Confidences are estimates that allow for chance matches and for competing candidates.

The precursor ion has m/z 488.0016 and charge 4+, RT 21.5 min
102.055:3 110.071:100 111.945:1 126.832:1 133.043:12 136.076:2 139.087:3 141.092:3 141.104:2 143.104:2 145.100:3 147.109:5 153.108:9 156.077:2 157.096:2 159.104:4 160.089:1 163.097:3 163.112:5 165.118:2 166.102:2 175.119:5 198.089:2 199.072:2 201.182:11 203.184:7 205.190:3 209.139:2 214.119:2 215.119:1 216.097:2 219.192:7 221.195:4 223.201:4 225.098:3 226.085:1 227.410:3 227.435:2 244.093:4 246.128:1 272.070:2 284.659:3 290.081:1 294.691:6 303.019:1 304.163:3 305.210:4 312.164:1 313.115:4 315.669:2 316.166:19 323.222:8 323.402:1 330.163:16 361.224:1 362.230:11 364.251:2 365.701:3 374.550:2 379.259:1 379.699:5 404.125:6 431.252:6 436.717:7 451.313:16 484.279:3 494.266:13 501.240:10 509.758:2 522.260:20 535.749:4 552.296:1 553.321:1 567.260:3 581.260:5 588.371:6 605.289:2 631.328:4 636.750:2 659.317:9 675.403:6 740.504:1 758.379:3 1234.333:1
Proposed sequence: [iTRAQ8plex]-GC[Carbamidomethyl]HVNEC[Carbamidomethyl]LSHK[iTRAQ8plex], secure
Modified residues: an iTRAQ 8-plex tag on the N-terminus, carbamidomethylation on C2, carbamidomethylation on C7 and an iTRAQ 8-plex tag on K11 | Elemental formula: C67[13C]14H133N25[15N]2O24S2 | Monoisotopic mass: 1947.9869 Da | Precursor mass error: -4.9 ppm | Explained intensity: 58% | Bond coverage: 10 of 10 | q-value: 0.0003 | Source protein: Prolow-density lipoprotein receptor-related protein 1 (LRP1, A0A452FZB2)
Explained peaks:
E immonium: 102.06
H immonium: 110.07
C(cam) immonium: 133.04
internal-VN: 214.12
internal-NE-CO: 216.10
internal-SH: 225.10
internal-NE: 244.09
y2²⁺: 294.69
cleaved tag: 305.21
b3²⁺: 330.16
b1: 362.23
b4²⁺: 379.70
b5²⁺: 436.72
y1: 451.31
a2: 494.27
b6²⁺: 501.24
b2: 522.26
b7²⁺: 581.26
y2: 588.37
a3: 631.33
b3: 659.32
y3: 675.40
b4: 758.38

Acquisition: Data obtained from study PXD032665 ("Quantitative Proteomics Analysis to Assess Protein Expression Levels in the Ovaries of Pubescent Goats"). Taxon: Capra hircus. The sample: strain: Anhui white goat; material: ovary; itraq mix: prepubertal and pubertal ovaries. Digestion enzyme: trypsin. These spectra were measured on Q Exactive HF.